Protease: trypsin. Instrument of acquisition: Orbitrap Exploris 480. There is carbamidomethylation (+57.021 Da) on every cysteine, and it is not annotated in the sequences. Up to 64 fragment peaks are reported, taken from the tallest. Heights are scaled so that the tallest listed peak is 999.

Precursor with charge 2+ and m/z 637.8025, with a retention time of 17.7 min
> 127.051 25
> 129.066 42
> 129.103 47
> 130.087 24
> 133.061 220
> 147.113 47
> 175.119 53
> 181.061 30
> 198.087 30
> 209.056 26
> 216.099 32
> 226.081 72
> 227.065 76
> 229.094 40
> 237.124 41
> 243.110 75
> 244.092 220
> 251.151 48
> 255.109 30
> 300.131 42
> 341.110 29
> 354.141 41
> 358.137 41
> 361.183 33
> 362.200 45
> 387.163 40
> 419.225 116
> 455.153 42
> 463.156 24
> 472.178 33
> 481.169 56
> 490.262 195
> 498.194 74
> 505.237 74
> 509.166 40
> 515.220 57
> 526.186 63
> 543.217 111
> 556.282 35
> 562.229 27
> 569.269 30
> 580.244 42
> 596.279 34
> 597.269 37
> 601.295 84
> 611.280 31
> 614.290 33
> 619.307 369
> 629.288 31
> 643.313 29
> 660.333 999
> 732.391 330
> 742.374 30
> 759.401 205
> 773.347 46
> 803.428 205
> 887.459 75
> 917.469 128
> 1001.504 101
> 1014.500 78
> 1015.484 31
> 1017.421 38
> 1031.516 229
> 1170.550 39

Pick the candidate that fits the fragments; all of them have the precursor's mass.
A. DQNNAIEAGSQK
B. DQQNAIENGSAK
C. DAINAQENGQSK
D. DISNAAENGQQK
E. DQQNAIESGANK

DQNNAIEAGSQK, labeled A.

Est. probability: 0.99
Ions assigned: [(129.066, "int AG"), (129.103, "y1-H2O"), (130.087, "y1-NH3"), (147.113, "y1"), (216.099, "a2"), (226.081, "b2-H2O"), (227.065, "b2-NH3"), (229.094, "int NN"), (243.110, "int QN"), (244.092, "b2"), (300.131, "int NNA"), (341.110, "b3-NH3"), (358.137, "b3"), (362.200, "y3"), (419.225, "y4"), (455.153, "b4-NH3"), (472.178, "b4"), (490.262, "y5"), (515.220, "a5"), (526.186, "b5-NH3"), (543.217, "b5"), (601.295, "y6-H2O"), (619.307, "y6"), (629.288, "parent-NH3++"), (732.391, "y7"), (803.428, "y8"), (917.469, "y9"), (1014.500, "y10-NH3"), (1031.516, "y10")]